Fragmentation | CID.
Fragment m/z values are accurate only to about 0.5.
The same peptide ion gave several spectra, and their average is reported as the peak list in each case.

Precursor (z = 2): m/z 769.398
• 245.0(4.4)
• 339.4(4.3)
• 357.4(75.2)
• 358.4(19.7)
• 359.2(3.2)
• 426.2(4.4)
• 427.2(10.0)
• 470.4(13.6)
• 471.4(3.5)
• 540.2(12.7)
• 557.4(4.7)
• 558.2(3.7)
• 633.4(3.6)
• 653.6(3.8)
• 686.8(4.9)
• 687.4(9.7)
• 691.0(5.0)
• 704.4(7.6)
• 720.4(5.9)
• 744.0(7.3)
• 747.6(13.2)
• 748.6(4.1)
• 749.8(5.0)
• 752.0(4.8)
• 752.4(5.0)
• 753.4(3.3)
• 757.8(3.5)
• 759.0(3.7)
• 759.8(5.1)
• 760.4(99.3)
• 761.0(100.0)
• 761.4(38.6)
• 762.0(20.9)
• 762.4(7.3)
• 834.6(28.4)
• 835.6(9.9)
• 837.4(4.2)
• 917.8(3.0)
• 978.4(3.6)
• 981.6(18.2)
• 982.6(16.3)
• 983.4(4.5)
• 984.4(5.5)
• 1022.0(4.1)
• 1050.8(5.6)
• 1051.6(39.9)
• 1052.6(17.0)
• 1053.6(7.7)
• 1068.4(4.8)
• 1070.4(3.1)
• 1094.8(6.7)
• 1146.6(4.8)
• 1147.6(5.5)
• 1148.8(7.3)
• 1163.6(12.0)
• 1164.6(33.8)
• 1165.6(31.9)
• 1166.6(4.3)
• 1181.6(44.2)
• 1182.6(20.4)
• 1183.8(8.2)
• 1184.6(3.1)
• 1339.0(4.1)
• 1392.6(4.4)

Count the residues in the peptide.
The peptide has 13 residues.

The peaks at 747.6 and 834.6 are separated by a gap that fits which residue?
Spacing 87.0 -> serine (S), residue mass 87.0.

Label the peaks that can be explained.
mz,ion
357.4,y3 +PLK
470.4,y4 +I
633.4,y5 +Y
747.6,y6 +N
834.6,y7 +S
981.6,y8 +F
1094.8,y9 +L
557.4,b5
704.4,b6 +F
1068.4,b9 +SNY
1181.6,b10 +I
339.4,y3-H2O
426.2,b4-H2O
427.2,b4-NH3
540.2,b5-NH3
687.4,b6-NH3
1051.6,b9-NH3
1163.6,b10-H2O
1164.6,b10-NH3
760.4,parent-H2O²⁺
358.4,y3 isotope
471.4,y4 isotope
748.6,y6 isotope
835.6,y7 isotope
1052.6,b9-NH3 isotope
1182.6,b10 isotope

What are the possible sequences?
QAEDLFSNYIPLK
Estimated probability: 0.99

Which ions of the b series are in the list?
b5, b6, b9 and b10.

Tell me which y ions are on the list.
y3, y4, y5, y6, y7, y8 and y9.

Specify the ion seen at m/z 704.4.
Peak at m/z 704.4, assigned b6: the first 6 residues (QAEDLF), charge 1+.